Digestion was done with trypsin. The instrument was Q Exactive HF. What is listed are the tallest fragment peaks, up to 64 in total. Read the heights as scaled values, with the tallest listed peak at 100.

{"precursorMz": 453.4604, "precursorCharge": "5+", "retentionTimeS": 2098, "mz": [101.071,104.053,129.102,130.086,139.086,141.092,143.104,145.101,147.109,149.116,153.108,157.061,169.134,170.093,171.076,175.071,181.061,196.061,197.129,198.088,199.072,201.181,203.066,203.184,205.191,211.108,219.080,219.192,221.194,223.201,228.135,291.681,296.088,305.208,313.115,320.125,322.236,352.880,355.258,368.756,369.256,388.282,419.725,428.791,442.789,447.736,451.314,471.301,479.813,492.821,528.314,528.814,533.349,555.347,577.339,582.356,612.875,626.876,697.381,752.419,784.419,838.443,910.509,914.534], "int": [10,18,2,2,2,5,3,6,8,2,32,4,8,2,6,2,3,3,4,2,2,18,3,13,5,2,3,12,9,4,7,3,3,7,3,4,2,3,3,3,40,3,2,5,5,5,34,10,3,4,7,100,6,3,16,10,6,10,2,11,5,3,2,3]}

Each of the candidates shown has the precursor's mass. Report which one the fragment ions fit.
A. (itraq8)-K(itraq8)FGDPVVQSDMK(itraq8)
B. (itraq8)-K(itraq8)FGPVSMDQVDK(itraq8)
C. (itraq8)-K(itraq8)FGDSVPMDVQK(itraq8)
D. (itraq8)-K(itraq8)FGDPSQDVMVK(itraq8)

The answer is A. Matching b and y ions: 11 for A, 5 for B, 5 for C and 6 for D.

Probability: 99%
Interpreted peaks: 101.071 immonium Q, 104.053 immonium M, 175.071 int SD-CO, 203.066 int SD, 228.135 int VQ, 291.681 y_2++, 305.208 tag ion, 369.256 b_1++, 442.789 b_2++, 447.736 y_5-H2O++, 451.314 y_1+, 471.301 b_3++, 528.814 b_4++, 577.339 b_5++, 582.356 y_2+, 626.876 b_6++, 697.381 y_3+, 784.419 y_4+